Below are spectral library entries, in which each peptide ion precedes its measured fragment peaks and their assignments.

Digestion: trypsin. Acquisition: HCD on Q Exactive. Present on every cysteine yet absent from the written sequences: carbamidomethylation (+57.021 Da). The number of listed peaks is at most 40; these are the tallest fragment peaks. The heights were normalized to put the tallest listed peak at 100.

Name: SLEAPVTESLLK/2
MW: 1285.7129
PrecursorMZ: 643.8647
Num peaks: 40
187.144 5
197.128 16 internal-PV
201.087 12 internal-EA
201.124 100 b2
228.098 5
231.097 5 internal-TE
260.197 11 y2
280.165 17 internal-PVT-H2O
288.203 5
298.177 18 internal-PVT
300.120 11 internal-TES-H2O
312.157 10 b3-H2O
318.129 10 internal-TES
319.107 5
330.167 39 b3
409.209 5
413.206 12
425.180 5
427.224 16
443.766 14 y8++
447.258 19
460.315 21 y4
496.243 20
514.247 18
589.357 8 y5
599.344 15
609.326 21
627.335 18 internal-PVTESL
633.330 9
690.410 41 y6
754.457 25
777.391 32
789.471 15 y7
886.527 61 y8
890.474 8
909.516 10
927.362 10
957.563 17 y9
1068.622 5
1086.598 17 y10
Probability: 0.99

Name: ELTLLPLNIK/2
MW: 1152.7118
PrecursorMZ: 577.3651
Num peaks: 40
183.150 15 internal-LP-CO
187.144 24
197.129 31
199.181 8
200.139 11 internal-LN-CO
201.124 10
211.145 18 internal-LP
215.139 73 a2
225.124 15 b2-H2O
228.135 13 internal-LN
231.113 7
243.134 18 b2
260.197 9 y2
288.204 7
308.160 15
310.213 6
325.188 66 internal-PLN
326.170 34 b3-H2O
344.183 7 b3
357.216 12 y3-NH3
374.241 26 y3
393.251 29
394.244 7
410.278 20
411.264 10
419.246 7
421.245 10
438.272 31 internal-LPLN
439.257 9 b4-H2O
487.324 9 y4
551.356 6
555.296 10
567.345 8
584.378 100 y5
658.279 6
697.463 30 y6
733.352 9
810.547 9 y7
853.482 13
911.599 11 y8
Probability: 0.99